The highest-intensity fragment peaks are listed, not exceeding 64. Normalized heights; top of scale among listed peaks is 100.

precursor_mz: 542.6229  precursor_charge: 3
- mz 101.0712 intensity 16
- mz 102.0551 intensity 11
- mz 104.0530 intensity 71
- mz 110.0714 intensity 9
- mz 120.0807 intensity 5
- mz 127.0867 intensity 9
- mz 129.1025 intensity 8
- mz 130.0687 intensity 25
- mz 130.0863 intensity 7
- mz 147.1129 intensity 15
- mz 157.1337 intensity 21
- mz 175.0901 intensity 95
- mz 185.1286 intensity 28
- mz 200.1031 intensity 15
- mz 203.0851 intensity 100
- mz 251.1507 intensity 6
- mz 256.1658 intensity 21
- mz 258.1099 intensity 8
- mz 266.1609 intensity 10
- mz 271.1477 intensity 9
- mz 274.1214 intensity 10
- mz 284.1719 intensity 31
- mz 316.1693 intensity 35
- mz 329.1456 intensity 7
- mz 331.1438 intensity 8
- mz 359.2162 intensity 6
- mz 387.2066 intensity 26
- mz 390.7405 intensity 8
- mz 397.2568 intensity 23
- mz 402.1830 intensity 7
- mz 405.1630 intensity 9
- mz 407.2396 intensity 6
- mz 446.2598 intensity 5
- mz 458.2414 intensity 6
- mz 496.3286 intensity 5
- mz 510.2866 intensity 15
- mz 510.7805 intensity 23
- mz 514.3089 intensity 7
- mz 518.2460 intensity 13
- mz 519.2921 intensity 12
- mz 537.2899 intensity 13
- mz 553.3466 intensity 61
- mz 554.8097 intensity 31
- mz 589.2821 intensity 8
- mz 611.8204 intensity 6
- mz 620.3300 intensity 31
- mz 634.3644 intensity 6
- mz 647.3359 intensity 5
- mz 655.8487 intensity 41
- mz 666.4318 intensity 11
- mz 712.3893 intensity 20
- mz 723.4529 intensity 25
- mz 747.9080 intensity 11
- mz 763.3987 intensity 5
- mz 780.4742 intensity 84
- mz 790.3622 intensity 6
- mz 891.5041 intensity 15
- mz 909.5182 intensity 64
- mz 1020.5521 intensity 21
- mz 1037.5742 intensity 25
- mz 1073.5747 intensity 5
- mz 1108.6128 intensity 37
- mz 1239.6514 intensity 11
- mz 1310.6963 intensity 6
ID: MAIAMAQEGGIGVLHK
How sure: 0.99
Modified residues: none
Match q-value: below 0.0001
Protein: Inosine-5'-monophosphate dehydrogenase (guaB, F0RFY9)
Position in protein: 61-76
Residues the ladder does not order: none
Annotated peaks: 147.1129 (y1), 284.1719 (y2), 397.2568 (y3), 496.3286 (y4), 553.3466 (y5), 666.4318 (y6), 723.4529 (y7), 780.4742 (y8), 390.7405 (y8++), 909.5182 (y9), 1037.5742 (y10), 519.2921 (y10++), 1108.6128 (y11), 554.8097 (y11++), 1239.6514 (y12), 620.3300 (y12++), 1310.6963 (y13), 655.8487 (y13++), 712.3893 (y14++), 747.9080 (y15++), 203.0851 (b2), 316.1693 (b3), 387.2066 (b4), 518.2460 (b5), 589.2821 (b6), 129.1025 (y1-H2O), 130.0863 (y1-NH3), 266.1609 (y2-H2O), 891.5041 (y9-H2O), 446.2598 (y9-H2O++), 1020.5521 (y10-NH3), 510.2866 (y10-H2O++), 510.7805 (y10-NH3++), 611.8204 (y12-NH3++), 647.3359 (y13-NH3++), 175.0901 (a2), 157.1337 (internal AI-CO), 185.1286 (internal AI), 200.1031 (internal AQ), 251.1507 (internal LH), 256.1658 (internal AIA), 258.1099 (internal QE), 274.1214 (internal AMA), 329.1456 (internal AQE), 331.1438 (internal MAQ), 402.1830 (internal AMAQ), 407.2396 (internal GVLH), 101.0712 (imm. Q), 102.0551 (imm. E), 104.0530 (imm. M), 110.0714 (imm. H)

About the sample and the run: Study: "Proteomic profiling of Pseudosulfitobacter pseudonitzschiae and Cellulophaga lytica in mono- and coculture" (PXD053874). The study covers Cellulophaga lytica and Pseudosulfitobacter pseudonitzschiae. The sample: material: cells from agar colonies; medium: RMAR agar (1.2% agar). Proteolytic enzyme: trypsin. How were the spectra acquired? On Orbitrap Exploris 480, using HCD.